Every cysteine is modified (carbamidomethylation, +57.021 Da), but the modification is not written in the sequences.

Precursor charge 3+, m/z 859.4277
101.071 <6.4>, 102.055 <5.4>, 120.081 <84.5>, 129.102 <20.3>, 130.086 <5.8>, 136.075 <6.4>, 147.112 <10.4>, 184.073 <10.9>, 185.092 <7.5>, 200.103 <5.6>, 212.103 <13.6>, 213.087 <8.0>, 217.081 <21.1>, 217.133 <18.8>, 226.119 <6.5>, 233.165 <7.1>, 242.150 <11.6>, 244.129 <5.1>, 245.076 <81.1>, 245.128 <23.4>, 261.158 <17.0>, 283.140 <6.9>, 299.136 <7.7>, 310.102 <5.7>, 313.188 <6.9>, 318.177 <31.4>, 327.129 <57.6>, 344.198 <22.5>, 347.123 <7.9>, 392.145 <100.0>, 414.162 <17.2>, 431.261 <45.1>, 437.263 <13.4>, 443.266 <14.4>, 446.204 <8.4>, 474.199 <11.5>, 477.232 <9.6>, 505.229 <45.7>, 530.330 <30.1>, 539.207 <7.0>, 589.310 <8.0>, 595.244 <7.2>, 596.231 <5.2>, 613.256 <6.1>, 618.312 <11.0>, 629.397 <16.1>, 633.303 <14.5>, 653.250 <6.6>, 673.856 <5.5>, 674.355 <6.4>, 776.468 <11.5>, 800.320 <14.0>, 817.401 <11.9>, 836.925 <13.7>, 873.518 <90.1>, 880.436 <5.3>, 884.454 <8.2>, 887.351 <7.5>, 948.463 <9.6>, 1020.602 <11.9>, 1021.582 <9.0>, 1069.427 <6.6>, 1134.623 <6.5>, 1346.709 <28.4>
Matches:
#1 DEFLIQASPNDPDNFPFVVLGNK: 0.99
Chemical formula: C118H174N28O37
Calculated monoisotopic mass: 2575.2595 Da
Matched intensity: 85%
Bonds covered: 16 of 22
Species: Chlorella vulgaris
Order not shown by the fragments: D1-E2, Q6-A7, P9-D11, P12-D13, N14-F15
Interpreted peaks: {"147.112": "y_1+", "261.158": "y_2+", "318.177": "y_3+", "431.261": "y_4+", "530.330": "y_5+", "629.397": "y_6+", "776.468": "y_7+", "873.518": "y_8+", "437.263": "y_8++", "1134.623": "y_10+", "1346.709": "y_12+", "673.856": "y_12++", "836.925": "y_15++", "880.436": "y_16++", "245.076": "b_2+", "392.145": "b_3+", "505.229": "b_4+", "618.312": "b_5+", "817.401": "b_7+", "129.102": "y_1-H2O+", "130.086": "y_1-NH3+", "244.129": "y_2-NH3+", "217.081": "a_2+", "477.232": "a_4+", "185.092": "int SP", "200.103": "int QA", "212.103": "int PN", "213.087": "int DP", "217.133": "int FP-CO", "242.150": "int IQ", "245.128": "int FP", "299.136": "int SPN", "313.188": "int IQA", "327.129": "int PND", "344.198": "int PFV", "414.162": "int SPND", "443.266": "int PFVV", "474.199": "int PDNF", "539.207": "int PNDPD", "653.250": "int PNDPDN", "101.071": "imm. Q", "102.055": "imm. E", "120.081": "imm. F", "674.355": "y_12++ M+1"}

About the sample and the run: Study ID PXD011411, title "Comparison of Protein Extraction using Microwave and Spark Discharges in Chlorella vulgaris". The sample analysed here came from Chlorella vulgaris. Sample conditions: material: whole cells; treatment: spark discharge; extract: pellet; time: directly processed. The sample was digested using trypsin. Mass spectrometer: Q Exactive. Fragmentation method: HCD.